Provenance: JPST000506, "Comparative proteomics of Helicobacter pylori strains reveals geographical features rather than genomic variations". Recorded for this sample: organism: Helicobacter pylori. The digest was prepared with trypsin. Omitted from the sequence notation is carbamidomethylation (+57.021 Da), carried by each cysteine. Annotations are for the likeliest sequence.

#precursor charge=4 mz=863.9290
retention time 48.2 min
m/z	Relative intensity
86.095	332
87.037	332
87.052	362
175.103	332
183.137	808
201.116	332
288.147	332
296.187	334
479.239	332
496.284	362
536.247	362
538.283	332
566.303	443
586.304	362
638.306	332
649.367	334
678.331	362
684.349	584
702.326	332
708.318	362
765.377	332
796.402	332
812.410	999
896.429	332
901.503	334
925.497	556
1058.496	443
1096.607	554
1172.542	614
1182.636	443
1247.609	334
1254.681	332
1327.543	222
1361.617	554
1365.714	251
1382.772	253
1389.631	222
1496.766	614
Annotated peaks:
y5: 684.349
y6 +Q: 812.410
y7 +L: 925.497
y10 +SGL: 1182.636
y13 +NEA: 1496.766
b5: 566.303
y12-NH3: 1365.714
b3-H2O: 288.147
L/I immonium: 86.095
Best candidate: APHFLESFQNYAPLLEVNEASGLLQCVHLR
Reliability: toss-up
Alternatives: none found